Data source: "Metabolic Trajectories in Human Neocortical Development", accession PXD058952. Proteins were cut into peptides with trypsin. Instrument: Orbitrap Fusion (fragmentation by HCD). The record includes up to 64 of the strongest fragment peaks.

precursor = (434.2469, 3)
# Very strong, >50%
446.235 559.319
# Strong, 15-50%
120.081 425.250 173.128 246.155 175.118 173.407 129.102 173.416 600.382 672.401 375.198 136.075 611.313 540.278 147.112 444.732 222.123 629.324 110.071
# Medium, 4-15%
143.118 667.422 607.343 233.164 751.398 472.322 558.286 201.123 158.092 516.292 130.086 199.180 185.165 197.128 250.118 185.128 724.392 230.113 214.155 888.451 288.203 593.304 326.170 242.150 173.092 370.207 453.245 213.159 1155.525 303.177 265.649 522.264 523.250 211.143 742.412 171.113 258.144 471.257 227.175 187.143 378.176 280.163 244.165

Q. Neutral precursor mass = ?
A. First m/z − 1.00728, then × 3: 1299.719 Da.

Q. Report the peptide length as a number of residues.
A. The peptide is 12 residues long.

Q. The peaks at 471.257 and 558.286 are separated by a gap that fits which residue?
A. For a gap of 87.029, the match is serine (S), with residue mass 87.032.

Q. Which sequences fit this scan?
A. QITQSALLAEAR, 0.99

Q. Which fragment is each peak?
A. 175.118 is y1, 246.155 is y2, 375.198 is y3, 446.235 is y4, 559.319 is y5, 280.163 is y5^2, 672.401 is y6, 242.150 is b2, 471.257 is b4, 558.286 is b5, 629.324 is b6, 742.412 is b7, 158.092 is y1-17, 326.170 is b3-17, 453.245 is b4-18, 540.278 is b5-18, 611.313 is b6-18, 724.392 is b7-18, 214.155 is a2, 185.128 is internal-AL, 199.180 is internal-LL-28, 227.175 is internal-LL, 230.113 is internal-TQ

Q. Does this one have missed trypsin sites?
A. No site was missed.